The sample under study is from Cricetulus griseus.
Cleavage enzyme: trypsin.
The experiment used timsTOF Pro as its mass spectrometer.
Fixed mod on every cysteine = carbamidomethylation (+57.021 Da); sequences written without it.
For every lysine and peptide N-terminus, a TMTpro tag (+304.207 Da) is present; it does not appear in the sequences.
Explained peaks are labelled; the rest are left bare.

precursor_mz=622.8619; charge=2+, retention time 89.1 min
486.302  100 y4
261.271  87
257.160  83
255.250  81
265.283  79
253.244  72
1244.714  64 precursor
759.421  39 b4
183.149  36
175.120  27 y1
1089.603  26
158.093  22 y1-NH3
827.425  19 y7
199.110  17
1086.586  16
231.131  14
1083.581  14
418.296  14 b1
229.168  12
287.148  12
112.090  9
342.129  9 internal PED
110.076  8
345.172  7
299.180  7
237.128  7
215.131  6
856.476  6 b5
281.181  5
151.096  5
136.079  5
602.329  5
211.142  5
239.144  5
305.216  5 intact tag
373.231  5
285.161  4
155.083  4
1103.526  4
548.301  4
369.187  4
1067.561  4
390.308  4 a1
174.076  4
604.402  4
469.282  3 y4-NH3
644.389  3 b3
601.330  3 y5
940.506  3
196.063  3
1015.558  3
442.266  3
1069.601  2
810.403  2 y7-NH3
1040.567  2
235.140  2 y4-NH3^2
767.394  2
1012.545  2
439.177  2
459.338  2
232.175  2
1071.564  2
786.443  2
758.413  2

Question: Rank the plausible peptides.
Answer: LPEDPITR
How sure: fairly high, 95%

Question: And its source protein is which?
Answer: Large ribosomal subunit protein bL9m (I79_021838, G3IDQ5), residues 524 to 531 (shared; other genes: 2).

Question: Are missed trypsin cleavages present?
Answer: There are none.